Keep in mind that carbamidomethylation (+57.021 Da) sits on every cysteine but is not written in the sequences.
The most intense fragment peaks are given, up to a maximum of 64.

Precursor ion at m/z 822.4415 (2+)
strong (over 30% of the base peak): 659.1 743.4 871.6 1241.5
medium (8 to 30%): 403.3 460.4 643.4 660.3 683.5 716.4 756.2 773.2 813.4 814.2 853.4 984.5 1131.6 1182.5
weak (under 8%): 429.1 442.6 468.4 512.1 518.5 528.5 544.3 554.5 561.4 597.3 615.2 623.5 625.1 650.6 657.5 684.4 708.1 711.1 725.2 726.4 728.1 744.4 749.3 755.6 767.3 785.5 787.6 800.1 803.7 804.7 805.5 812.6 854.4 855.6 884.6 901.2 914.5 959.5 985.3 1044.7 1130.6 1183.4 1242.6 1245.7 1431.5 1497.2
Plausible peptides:
#1 VIDANFLKPQDGQAK (near certain, 99%)
PTMs: none
Formula: C73H118N20O23
Intensity explained: 64%
Bonds covered: 8 of 14
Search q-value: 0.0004
Measured neutral mass: 1642.868 Da
Peaks accounted for: 403.3 [y4] | 623.5 [y11++] | 643.4 [b6-NH3] | 659.1 [y12++] | 716.4 [y13++] | 725.2 [y7-H2O] | 743.4 [y7] | 744.4 [y7 iso1] | 756.2 [b7-NH3] | 773.2 [b7 or y14++] | 813.4 [precursor-H2O++] | 853.4 [y8-H2O] | 871.6 [y8] | 884.6 [b8-NH3] | 984.5 [y9] | 985.3 [y9 iso1] | 1131.6 [y10] | 1241.5 [b11] | 1242.6 [b11 iso1] | 1245.7 [y11]

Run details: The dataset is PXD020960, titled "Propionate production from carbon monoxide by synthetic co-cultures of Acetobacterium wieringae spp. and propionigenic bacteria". Organisms in this study: Acetobacterium wieringae and Anaerotignum neopropionicum DSM 3847. Recorded for this sample: strain: Acetobacterium wieringae strain JM + Anaerotignum neopropionicum DSM 3847; material: cell pellet; treatment: carbon monoxide with 20 mM acetate; medium: basal medium with 1 mM formate, 0.1 g/L yeast extract, 20 mM acetate, CO/N2/CO2 (50:30:20) headspace; time: day 15; extract: SDS lysate, in-gel trypsin digest; fraction: gel slice 1. The digesting enzyme was trypsin. Instrument: LTQ Orbitrap; fragmentation: CID. Low-resolution MS/MS; allow 0.5 m/z on fragment masses.